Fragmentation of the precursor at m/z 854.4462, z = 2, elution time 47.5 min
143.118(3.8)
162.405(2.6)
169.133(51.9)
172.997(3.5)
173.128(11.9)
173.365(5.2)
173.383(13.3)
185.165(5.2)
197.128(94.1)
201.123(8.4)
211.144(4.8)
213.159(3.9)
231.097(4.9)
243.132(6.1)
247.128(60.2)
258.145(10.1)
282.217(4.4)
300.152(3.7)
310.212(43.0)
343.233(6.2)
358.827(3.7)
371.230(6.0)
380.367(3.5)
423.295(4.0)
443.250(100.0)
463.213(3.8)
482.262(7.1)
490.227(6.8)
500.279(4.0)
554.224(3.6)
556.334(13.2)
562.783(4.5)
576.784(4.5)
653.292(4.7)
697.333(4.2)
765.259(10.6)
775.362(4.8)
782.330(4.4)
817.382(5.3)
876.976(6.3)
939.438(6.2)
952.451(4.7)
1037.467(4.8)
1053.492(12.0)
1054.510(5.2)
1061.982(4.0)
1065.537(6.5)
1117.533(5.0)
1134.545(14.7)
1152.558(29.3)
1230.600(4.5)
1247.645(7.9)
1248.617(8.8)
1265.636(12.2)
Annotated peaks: 247.128 y2+ | 443.250 y4+ | 556.334 y5+ | 201.123 b2+ | 258.145 b3+ | 371.230 b4+ | 939.438 b8+ | 1053.492 b9+ | 1152.558 b10+ | 1265.636 b11+ | 482.262 b5-H2O+ | 1134.545 b10-H2O+ | 1248.617 b11-NH3+ | 173.128 a2+ | 343.233 a4+ | 169.133 PV-CO internal | 185.165 VL-CO internal | 197.128 PV internal | 211.144 LP internal | 213.159 VL internal | 243.132 IE internal | 310.212 VLP internal | 423.295 LPVI internal | 490.227 FENV internal | 554.224 YFEN internal
Hits:
#1 SIGIEYFENVLPVID (confidence 99%)
PTMs: none
Theoretical neutral mass: 1706.8767 Da
Precursor mass error: +0.7 ppm
Matched intensity: 78%
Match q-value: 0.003
Specificity: one end was not made by the enzyme
Stretches of unproven order: S1-I2, E5-E8, P12-V13, I14-D15

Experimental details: The peptides come from proteins digested with trypsin. Instrument: LTQ Orbitrap Velos (fragmentation by HCD).